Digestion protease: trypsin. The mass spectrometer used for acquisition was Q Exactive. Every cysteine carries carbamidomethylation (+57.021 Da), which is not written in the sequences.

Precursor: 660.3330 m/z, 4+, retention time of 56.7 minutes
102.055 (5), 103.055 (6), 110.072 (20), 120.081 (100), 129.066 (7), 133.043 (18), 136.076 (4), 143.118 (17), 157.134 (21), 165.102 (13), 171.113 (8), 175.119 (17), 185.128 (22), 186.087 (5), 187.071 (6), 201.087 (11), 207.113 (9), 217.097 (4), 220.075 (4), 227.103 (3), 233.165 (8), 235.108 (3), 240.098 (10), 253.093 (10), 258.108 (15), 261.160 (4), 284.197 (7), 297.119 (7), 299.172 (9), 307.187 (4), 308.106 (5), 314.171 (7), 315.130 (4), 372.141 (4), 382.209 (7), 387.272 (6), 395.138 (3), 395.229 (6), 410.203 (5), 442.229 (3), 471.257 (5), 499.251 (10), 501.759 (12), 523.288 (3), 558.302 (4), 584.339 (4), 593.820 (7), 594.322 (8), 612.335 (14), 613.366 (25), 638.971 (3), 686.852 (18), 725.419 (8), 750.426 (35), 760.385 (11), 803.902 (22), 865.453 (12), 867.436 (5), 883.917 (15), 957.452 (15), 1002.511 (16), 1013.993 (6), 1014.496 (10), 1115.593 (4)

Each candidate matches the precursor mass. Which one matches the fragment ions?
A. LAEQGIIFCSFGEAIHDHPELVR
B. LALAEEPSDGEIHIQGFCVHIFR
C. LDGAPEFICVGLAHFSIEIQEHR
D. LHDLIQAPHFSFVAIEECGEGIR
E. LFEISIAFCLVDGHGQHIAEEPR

A (LAEQGIIFCSFGEAIHDHPELVR). Matched ions (b and y): 23 for A, 3 for B, 1 for C, 1 for D and 2 for E.

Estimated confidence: firm, 99%
Peak identities:
imm F	120.081
y6	750.426
y5	613.366
y14++	803.902
b2	185.128
a2	157.134
imm H	110.072
y12++	686.852
imm C(cam)	133.043
int(GI-CO)	143.118
y1	175.119
y8	1002.511
y16++	957.452
y15++	883.917
int(EQ)	258.108
b6	612.335
y7	865.453
y8++	501.759
int(AE)	201.087
y13++	760.385
int(HD)	253.093
int(EQ-H2O)	240.098
y17++ isotope	1014.496
b5	499.251
int(QGI)	299.172
int(SF-CO)	207.113
b7	725.419
b6-H2O	594.322
int(GI)	171.113
int(IF-CO)	233.165
int(GII)	284.197
int(EQG-H2O)	297.119
b3	314.171
y10++	593.820
int(GE)	187.071
y3	387.272
y17++	1013.993
int(FC)	308.106
int(QG)	186.087
imm E	102.055
a5	471.257
y9++	558.302
int(SF-H2O)	217.097
y5++	307.187
y9	1115.593
int(IF)	261.160
int(EQG)	315.130
a6	584.339
int(FCS)	395.138
int(PE)	227.103
b4	442.229
int(SF)	235.108